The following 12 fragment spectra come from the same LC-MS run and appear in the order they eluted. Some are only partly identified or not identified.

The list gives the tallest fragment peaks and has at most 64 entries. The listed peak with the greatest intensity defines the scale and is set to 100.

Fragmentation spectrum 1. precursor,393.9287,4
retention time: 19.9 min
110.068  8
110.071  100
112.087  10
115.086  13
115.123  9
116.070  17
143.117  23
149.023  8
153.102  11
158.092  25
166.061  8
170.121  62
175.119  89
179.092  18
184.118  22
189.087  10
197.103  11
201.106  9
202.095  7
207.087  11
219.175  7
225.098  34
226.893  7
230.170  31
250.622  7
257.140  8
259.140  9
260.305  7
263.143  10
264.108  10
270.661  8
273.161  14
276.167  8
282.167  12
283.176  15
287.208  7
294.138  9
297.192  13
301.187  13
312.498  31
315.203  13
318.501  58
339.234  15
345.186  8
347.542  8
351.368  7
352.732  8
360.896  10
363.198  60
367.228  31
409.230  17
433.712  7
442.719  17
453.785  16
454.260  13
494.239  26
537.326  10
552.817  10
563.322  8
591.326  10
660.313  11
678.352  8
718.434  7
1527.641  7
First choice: [TMT6plex]-HSHSHS[Phospho]PMSTR
ID confidence: confident
Modified residues: a TMT 6/10/11-plex tag on the N-terminus and phosphorylation on S6; Elemental formula: C58[13C]4H99N21[15N]O22PS; Error: -0.6 ppm; Backbone bonds with an ion: 8 of 10; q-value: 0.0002; Protein match: Transformer-2 protein homolog beta (TRA2B, P62995); Measured neutral mass: 1571.686 Da
Peak labels:
175.119 y1
276.167 y2
363.198 y3
494.239 y4
367.228 b1
184.118 b1++
454.260 b2
591.326 b3
678.352 b4
158.092 y1-NH3
259.140 y2-NH3
345.186 y3-H2O
660.313 y6-H3PO4
442.719 b6-H3PO4++
339.234 a1
563.322 a3
189.087 int. ST
197.103 int. SH-CO
207.087 int. SH-H2O
225.098 int. SH
110.071 imm. H
112.087 imm. R-NH3
230.170 intact tag

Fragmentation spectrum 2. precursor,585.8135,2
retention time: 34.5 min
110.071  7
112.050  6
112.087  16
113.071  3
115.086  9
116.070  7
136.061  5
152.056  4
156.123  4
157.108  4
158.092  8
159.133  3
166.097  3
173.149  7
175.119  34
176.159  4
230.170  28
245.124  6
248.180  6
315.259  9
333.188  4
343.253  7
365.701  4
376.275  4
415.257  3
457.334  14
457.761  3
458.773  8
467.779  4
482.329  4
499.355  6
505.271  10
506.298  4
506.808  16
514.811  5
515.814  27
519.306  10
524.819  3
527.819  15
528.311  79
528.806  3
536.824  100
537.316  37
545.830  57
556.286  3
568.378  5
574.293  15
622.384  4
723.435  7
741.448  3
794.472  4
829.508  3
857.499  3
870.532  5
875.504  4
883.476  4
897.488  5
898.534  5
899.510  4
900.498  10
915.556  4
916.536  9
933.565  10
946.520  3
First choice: [TMT6plex]-LRS[Phospho]ATASR
ID confidence: fairly confident
Modified residues: a TMT 6/10/11-plex tag on the N-terminus and phosphorylation on S3; Elemental formula: C42[13C]4H85N15[15N]O17P; Error: +0.3 ppm; Backbone bonds with an ion: 5 of 7; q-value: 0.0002; Protein match: Ribosomal protein S6 kinase alpha-4 (RPS6KA4, O75676); Measured neutral mass: 1169.612 Da
Peak labels:
175.119 y1
333.188 y3
505.271 y5
343.253 b1
499.355 b2
157.108 y1-H2O
158.092 y1-NH3
245.124 y2-NH3
574.293 y6-H3PO4
365.701 y7-H3PO4++
482.329 b2-NH3
568.378 b3-H3PO4
898.534 b7-H3PO4
315.259 a1
536.824 precursor-H3PO4++
112.087 imm. R-NH3
230.170 intact tag

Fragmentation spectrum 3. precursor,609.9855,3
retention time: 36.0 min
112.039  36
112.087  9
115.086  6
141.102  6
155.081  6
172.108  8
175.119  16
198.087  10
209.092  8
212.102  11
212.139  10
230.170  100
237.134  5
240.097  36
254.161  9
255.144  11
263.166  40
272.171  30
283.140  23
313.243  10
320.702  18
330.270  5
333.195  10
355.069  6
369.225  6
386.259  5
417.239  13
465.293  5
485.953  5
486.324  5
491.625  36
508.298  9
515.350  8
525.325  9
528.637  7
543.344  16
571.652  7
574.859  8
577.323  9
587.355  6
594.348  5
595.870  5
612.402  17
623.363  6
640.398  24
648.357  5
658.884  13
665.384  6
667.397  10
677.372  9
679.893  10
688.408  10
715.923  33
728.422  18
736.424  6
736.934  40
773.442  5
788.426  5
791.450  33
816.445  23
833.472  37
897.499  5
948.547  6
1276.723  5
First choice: [Acetyl]-SQPGQK[TMT6plex]PAAS[Phospho]PRPR
ID confidence: confident
Modified residues: acetylation on the N-terminus, a TMT 6/10/11-plex tag on K6 and phosphorylation on S10; Elemental formula: C72[13C]4H128N24[15N]O25P; Error: -0.5 ppm; Backbone bonds with an ion: 4 of 13; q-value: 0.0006; Protein match: Isoform 5 of Calpastatin (CAST, P20810-5); Measured neutral mass: 1826.935 Da
Peak labels:
175.119 y1
272.171 y2
525.325 y4
263.166 y4++
897.499 b6
254.161 y2-H2O
255.144 y2-NH3
508.298 y4-NH3
594.348 y5-H3PO4
665.384 y6-H3PO4
333.195 y6-H3PO4++
736.424 y7-H3PO4
833.472 y8-H3PO4
417.239 y8-H3PO4++
595.870 y9-H3PO4++
688.408 y11-H3PO4++
736.934 y12-H3PO4++
240.097 b2-H2O
577.323 precursor-H3PO4+++
283.140 int. QPG
543.344 int. GQK[TMT6plex]
640.398 int. PGQK[TMT6plex]
112.087 imm. R-NH3
230.170 intact tag

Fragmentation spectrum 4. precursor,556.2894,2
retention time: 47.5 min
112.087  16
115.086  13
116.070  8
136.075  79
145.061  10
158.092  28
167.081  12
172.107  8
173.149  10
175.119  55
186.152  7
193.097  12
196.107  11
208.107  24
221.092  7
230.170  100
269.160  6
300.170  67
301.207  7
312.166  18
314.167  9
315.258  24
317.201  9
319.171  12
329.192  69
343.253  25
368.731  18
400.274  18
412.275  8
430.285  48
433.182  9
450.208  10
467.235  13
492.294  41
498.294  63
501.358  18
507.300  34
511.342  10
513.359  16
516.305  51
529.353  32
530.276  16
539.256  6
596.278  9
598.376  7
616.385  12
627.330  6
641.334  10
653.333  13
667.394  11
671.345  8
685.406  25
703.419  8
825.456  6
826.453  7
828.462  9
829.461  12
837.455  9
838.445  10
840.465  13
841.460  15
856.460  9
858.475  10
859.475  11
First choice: [TMT6plex]-ISVSS[Phospho]PGR
ID confidence: confident
Modified residues: a TMT 6/10/11-plex tag on the N-terminus and phosphorylation on S5; Elemental formula: C41[13C]4H80N12[15N]O17P; Error: +0.5 ppm; Backbone bonds with an ion: 6 of 7; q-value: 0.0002; Protein match: Protein phosphatase 1 regulatory subunit 37 (PPP1R37, O75864); Measured neutral mass: 1110.564 Da
Peak labels:
175.119 y1
329.192 y3
343.253 b1
430.285 b2
529.353 b3
616.385 b4
158.092 y1-NH3
312.166 y3-NH3
671.345 y7-H3PO4
412.275 b2-H2O
511.342 b3-H2O
598.376 b4-H2O
685.406 b5-H3PO4
315.258 a1
501.358 a3
507.300 precursor-H3PO4++
112.087 imm. R-NH3
230.170 intact tag

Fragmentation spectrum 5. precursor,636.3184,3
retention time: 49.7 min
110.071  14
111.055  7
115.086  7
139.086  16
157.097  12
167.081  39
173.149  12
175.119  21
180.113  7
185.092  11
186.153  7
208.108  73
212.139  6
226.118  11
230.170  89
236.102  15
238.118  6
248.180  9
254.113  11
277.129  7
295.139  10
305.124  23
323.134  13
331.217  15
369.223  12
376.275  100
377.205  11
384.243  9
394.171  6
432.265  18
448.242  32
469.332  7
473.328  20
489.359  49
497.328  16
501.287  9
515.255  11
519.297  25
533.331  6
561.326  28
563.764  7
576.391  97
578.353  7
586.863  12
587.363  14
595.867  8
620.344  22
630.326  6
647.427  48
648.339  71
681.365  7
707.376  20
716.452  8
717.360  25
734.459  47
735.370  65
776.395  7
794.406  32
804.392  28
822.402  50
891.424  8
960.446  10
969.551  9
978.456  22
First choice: [TMT6plex]-TTSESSSS[Phospho]PSASLK[TMT6plex]
ID confidence: fairly confident
Could also be: [TMT6plex]-TTSESSS[Phospho]SPSASLK[TMT6plex] [doubtful]
Modified residues: a TMT 6/10/11-plex tag on the N-terminus, phosphorylation on S8 and a TMT 6/10/11-plex tag on K14; Elemental formula: C70[13C]8H134N17[15N]2O33P; Error: -0.2 ppm; Backbone bonds with an ion: 11 of 13; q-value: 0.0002; Protein match: Integrator complex subunit 12 (INTS12, Q96CB8); Measured neutral mass: 1905.933 Da
Peak labels (top candidate):
376.275 y1
489.359 y2
576.391 y3
647.427 y4
734.459 y5
331.217 b1
432.265 b2
519.297 b3
648.339 b4
735.370 b5
822.402 b6
716.452 y5-H2O
501.287 b3-H2O
717.360 b5-H2O
804.392 b6-H2O
891.424 b7-H2O
978.456 b8-H3PO4
620.344 a4
707.376 a5
794.406 a6
157.097 int. PS-CO
167.081 int. PS-H2O
185.092 int. PS
230.170 intact tag

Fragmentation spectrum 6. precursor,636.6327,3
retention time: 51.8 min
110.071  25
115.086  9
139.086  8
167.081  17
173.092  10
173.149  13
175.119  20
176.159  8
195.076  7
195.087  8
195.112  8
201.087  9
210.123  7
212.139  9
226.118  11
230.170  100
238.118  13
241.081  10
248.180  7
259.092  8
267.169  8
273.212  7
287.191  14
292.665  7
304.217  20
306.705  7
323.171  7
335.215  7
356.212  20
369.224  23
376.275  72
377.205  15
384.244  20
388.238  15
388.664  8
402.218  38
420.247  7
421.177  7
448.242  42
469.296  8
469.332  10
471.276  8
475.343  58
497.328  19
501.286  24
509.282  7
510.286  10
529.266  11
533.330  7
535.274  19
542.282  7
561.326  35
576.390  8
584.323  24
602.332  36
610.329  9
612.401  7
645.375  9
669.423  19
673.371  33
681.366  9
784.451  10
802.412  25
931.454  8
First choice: [TMT6plex]-SAM[Oxidation]PFTASPASS[Phospho]TTAR
ID confidence: doubtful
Could also be: [TMT6plex]-SAM[Oxidation]PFTAS[Phospho]PASSTTAR [doubtful]; [TMT6plex]-SAM[Oxidation]PFTASPASST[Phospho]TAR [doubtful]; [TMT6plex]-LGSGEY[Phospho]TAEELC[Carbamidomethyl]IR picked at isotope +1 [doubtful]
Measured neutral mass: 1906.876 Da
Peak labels (top candidate):
175.119 y1
388.238 b2
535.274 b3
471.276 b3-CH4SO
230.170 intact tag

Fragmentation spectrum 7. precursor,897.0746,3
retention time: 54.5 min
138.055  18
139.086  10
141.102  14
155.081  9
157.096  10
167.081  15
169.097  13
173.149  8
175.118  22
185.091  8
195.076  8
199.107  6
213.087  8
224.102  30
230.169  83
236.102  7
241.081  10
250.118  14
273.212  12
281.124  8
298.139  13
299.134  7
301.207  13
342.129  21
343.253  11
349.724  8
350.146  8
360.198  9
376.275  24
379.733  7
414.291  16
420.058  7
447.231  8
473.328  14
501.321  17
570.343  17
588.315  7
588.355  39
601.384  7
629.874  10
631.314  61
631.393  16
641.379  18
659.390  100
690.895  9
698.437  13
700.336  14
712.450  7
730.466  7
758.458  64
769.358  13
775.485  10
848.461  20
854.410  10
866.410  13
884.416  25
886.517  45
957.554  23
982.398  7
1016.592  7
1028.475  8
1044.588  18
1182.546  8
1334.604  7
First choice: [TMT6plex]-ALSSAVQASPTS[Phospho]PGGSPSS[Phospho]PSSGQR
ID confidence: leaning
Could also be: [TMT6plex]-ALSSAVQASPT[Phospho]SPGGSPSS[Phospho]PSSGQR [doubtful]
Protein match: Histone-lysine N-methyltransferase 2A (KMT2A, Q03164); Measured neutral mass: 2688.202 Da
Peak labels (top candidate):
175.118 y1
360.198 y3
447.231 y4
631.314 y6
982.398 y9
301.207 b1
414.291 b2
501.321 b3
588.355 b4
659.390 b5
758.458 b6
886.517 b7
957.554 b8
1044.588 b9
700.336 y7-H3PO4
884.416 y9-H3PO4
1028.475 y11-H3PO4
1182.546 y13-H3PO4
570.343 b4-H2O
641.379 b5-H2O
273.212 a1
473.328 a3
631.393 a5
730.466 a6
1016.592 a9
155.081 int. PG
157.096 int. SP-CO
167.081 int. SP-H2O
185.091 int. SP
199.107 int. PT
299.134 int. PGGS
230.169 intact tag

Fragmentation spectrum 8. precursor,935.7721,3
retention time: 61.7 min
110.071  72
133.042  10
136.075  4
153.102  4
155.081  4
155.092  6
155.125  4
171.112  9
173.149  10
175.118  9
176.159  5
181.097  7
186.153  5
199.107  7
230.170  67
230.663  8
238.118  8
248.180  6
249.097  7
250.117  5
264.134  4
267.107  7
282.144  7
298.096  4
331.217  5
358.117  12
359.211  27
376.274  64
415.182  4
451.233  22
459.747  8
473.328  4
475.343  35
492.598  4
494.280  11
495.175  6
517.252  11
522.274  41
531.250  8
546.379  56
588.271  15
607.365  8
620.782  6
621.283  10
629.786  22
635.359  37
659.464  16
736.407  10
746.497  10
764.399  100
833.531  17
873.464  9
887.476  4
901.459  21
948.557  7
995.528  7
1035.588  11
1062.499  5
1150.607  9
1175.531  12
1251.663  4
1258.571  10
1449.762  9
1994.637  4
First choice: [TMT6plex]-EYIEHC[Carbamidomethyl]NT[Phospho]PTTDSDSSIAVK[TMT6plex]
ID confidence: confident
Modified residues: a TMT 6/10/11-plex tag on the N-terminus, carbamidomethylation on C6, phosphorylation on T8 and a TMT 6/10/11-plex tag on K20; Elemental formula: C110[13C]8H188N27[15N]2O45PS; Error: -1.3 ppm; Backbone bonds with an ion: 18 of 19; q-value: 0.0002; Protein match: Protein kintoun (DNAAF2, Q9NVR5); Measured neutral mass: 2804.294 Da
Peak labels:
376.274 y1
475.343 y2
546.379 y3
659.464 y4
746.497 y5
833.531 y6
948.557 y7
1035.588 y8
1150.607 y9
1251.663 y10
1449.762 y12
359.211 b1
522.274 b2
635.359 b3
764.399 b4
901.459 b5
451.233 b5++
531.250 b6++
1175.531 b7
588.271 b7++
1258.571 b8-H3PO4
629.786 b8-H3PO4++
331.217 a1
494.280 a2
607.365 a3
736.407 a4
873.464 a5
171.112 int. AV
181.097 int. PT-H2O
199.107 int. PT
249.097 int. EH-H2O
267.107 int. EH
298.096 int. HC[Carbamidomethyl]
415.182 int. PTTD
110.071 imm. H
133.042 imm. C(cam)
136.075 imm. Y
230.170 intact tag

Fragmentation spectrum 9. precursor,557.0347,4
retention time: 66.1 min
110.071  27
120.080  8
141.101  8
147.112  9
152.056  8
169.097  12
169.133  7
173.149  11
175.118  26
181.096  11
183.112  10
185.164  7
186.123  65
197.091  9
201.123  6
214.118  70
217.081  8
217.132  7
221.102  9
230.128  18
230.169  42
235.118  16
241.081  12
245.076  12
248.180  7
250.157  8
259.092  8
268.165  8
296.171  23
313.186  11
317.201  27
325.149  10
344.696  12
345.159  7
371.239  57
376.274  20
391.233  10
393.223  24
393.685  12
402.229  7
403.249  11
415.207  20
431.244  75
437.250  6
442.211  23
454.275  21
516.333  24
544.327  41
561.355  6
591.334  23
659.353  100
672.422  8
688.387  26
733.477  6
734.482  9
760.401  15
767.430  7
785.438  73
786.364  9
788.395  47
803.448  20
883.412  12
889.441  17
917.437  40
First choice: [TMT6plex]-SNLDEEVNVIPPHT[Phospho]PVR
ID confidence: confident
Modified residues: a TMT 6/10/11-plex tag on the N-terminus and phosphorylation on T14; Elemental formula: C91[13C]4H155N25[15N]O33P; Error: +0.2 ppm; Backbone bonds with an ion: 11 of 16; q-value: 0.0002; Protein match: Retinoblastoma-associated protein (RB1, P06400); Measured neutral mass: 2224.110 Da
Peak labels:
175.118 y1
371.239 y3
186.123 y3++
345.159 y5++
786.364 y6
393.685 y6++
883.412 y7
442.211 y7++
317.201 b1
431.244 b2
544.327 b3
659.353 b4
788.395 b5
917.437 b6
454.275 y4-H3PO4
591.334 y5-H3PO4
296.171 y5-H3PO4++
688.387 y6-H3PO4
344.696 y6-H3PO4++
785.438 y7-H3PO4
393.223 y7-H3PO4++
403.249 a2
516.333 a3
760.401 a5
889.441 a6
214.118 int. VN
217.081 int. DE-CO
235.118 int. PH
241.081 int. EE-H2O
245.076 int. DE
259.092 int. EE
313.186 int. VNV
110.071 imm. H
230.169 intact tag

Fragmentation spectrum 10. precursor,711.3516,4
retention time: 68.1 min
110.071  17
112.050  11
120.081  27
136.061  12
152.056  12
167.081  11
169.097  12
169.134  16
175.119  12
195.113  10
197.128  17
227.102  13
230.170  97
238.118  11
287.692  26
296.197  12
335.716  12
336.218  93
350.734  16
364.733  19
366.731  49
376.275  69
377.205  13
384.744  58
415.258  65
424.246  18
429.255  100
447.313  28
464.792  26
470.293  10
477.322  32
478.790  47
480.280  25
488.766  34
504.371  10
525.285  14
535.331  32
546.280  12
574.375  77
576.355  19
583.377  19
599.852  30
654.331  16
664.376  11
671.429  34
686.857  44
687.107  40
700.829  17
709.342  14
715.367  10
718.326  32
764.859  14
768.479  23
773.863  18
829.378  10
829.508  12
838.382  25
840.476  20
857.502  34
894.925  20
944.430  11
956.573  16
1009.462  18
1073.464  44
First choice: [TMT6plex]-RTIQEVLEEQS[Phospho]EDEDREAK[TMT6plex]
ID confidence: confident
Modified residues: a TMT 6/10/11-plex tag on the N-terminus, phosphorylation on S11 and a TMT 6/10/11-plex tag on K19; Elemental formula: C109[13C]8H195N30[15N]2O47P; Error: -0.9 ppm; Backbone bonds with an ion: 13 of 18; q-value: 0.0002; Protein match: DNA ligase 1 (LIG1, P18858); Measured neutral mass: 2841.377 Da
Peak labels:
376.275 y1
447.313 y2
576.355 y3
366.731 y4++
424.246 y5++
488.766 y6++
546.280 y7++
364.733 b4++
857.502 b5
429.255 b5++
956.573 b6
478.790 b6++
535.331 b7++
599.852 b8++
664.376 b9++
709.342 y10-H3PO4++
773.863 y11-H3PO4++
838.382 y12-H3PO4++
894.925 y13-H3PO4++
470.293 b2-NH3
583.377 b3-NH3
840.476 b5-NH3
829.508 a5
686.857 precursor-H3PO4++++
230.170 intact tag
687.107 precursor-H3PO4++++ iso1

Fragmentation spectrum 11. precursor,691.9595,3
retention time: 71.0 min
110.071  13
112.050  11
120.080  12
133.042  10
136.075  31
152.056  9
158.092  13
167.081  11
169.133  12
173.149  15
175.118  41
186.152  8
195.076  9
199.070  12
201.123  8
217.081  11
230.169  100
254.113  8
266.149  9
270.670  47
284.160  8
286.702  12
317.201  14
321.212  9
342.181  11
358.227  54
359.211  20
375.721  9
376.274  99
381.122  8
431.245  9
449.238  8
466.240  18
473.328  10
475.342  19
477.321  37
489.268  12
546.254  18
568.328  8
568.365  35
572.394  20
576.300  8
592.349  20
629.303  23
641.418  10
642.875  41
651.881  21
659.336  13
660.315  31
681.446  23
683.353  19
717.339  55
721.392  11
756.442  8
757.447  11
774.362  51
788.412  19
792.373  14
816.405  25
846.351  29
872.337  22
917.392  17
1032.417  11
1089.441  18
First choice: [TMT6plex]-SC[Carbamidomethyl]S[Phospho]LDLGDAGC[Carbamidomethyl]YGYAR
ID confidence: confident
Modified residues: a TMT 6/10/11-plex tag on the N-terminus, carbamidomethylation on C2, phosphorylation on S3 and carbamidomethylation on C11; Elemental formula: C80[13C]4H130N22[15N]O32PS2; Error: +1.5 ppm; Backbone bonds with an ion: 9 of 15; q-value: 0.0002; Protein match: Leucine-rich repeat and fibronectin type-III domain-containing protein 4 (LRFN4, Q6PJG9); Measured neutral mass: 2072.857 Da
Peak labels:
175.118 y1
466.240 y4
629.303 y5
846.351 y7
917.392 y8
1032.417 y9
1089.441 y10
317.201 b1
872.337 b5
158.092 y1-NH3
546.254 b3-H3PO4
659.336 b4-H3PO4
774.362 b5-H3PO4
449.238 a2
381.122 int. GC[Carbamidomethyl]Y
133.042 imm. C(cam)
136.075 imm. Y
230.169 intact tag

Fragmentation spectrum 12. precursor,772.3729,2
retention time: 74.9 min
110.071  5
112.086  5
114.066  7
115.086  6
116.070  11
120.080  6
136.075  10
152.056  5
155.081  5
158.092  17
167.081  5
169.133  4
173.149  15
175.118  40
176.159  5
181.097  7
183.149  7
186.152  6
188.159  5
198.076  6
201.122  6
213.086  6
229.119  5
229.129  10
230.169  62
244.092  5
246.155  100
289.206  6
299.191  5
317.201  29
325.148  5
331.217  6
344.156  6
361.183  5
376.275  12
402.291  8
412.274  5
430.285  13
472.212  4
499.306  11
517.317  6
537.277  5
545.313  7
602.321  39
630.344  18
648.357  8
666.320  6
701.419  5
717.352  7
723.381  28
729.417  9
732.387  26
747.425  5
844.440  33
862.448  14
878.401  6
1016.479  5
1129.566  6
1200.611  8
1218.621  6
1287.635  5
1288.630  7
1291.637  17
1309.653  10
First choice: [TMT6plex]-SLS[Phospho]MVDLQDAR
ID confidence: confident
Modified residues: a TMT 6/10/11-plex tag on the N-terminus and phosphorylation on S3; Elemental formula: C58[13C]4H108N16[15N]O24PS; Error: -0.2 ppm; Backbone bonds with an ion: 7 of 10; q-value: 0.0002; Protein match: Disabled homolog 2-interacting protein (DAB2IP, Q5VWQ8); Measured neutral mass: 1542.731 Da
Peak labels:
175.118 y1
246.155 y2
361.183 y3
602.321 y5
717.352 y6
317.201 b1
430.285 b2
158.092 y1-NH3
229.129 y2-NH3
344.156 y3-NH3
472.212 y4-NH3
1016.479 y9-H3PO4
1129.566 y10-H3PO4
412.274 b2-H2O
499.306 b3-H3PO4
630.344 b4-H3PO4
729.417 b5-H3PO4
844.440 b6-H3PO4
1200.611 b9-H3PO4
289.206 a1
402.291 a2
723.381 precursor-H3PO4++
201.122 int. DL-CO
229.119 int. DL
244.092 int. QD
112.086 imm. R-NH3
230.169 intact tag

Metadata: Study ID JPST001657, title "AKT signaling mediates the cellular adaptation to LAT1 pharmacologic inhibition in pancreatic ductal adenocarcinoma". Sample: Homo sapiens. The sample was digested using trypsin. Mass spectrometer used: Q Exactive.